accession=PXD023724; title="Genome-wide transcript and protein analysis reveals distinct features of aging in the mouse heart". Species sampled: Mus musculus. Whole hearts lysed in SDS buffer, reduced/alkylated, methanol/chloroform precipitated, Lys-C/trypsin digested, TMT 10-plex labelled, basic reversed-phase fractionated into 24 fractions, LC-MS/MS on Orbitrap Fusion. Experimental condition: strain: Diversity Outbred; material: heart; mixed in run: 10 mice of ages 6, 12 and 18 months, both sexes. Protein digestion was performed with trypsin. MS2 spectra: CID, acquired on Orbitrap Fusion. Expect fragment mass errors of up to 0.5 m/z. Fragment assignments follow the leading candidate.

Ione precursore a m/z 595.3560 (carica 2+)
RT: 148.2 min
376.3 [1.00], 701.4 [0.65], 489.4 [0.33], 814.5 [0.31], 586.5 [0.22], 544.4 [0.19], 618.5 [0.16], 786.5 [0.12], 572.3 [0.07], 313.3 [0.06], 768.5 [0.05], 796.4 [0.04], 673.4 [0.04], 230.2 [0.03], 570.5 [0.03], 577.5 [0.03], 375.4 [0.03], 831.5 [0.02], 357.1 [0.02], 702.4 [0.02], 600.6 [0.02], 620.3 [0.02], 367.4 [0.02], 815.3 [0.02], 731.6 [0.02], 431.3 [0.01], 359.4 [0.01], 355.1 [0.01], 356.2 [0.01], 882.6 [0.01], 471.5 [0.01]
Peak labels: 376.3 [y1], 489.4 [y2], 570.5 [b5-H2O], 586.5 [parent-H2O++], 673.4 [a6], 701.4 [b6 or y4], 786.5 [a7], 796.4 [b7-H2O], 814.5 [y5 or b7]
Plausible peptides: {"[+42.0106]-M[+15.9949]EGLVLLK[+229.1629]": "85%", "anything else": "15%"}
Modifications: acetylation on the N-terminus, oxidation on M1 and a TMT 6/10/11-plex tag on K8
Calculated mass: 1188.6991 Da
Precursor mass error: -1.4 ppm
Intensity explained: 77%
Organism: Mus musculus
Precursor neutral mass: 1188.697 Da
Order taken from the database: M1-L6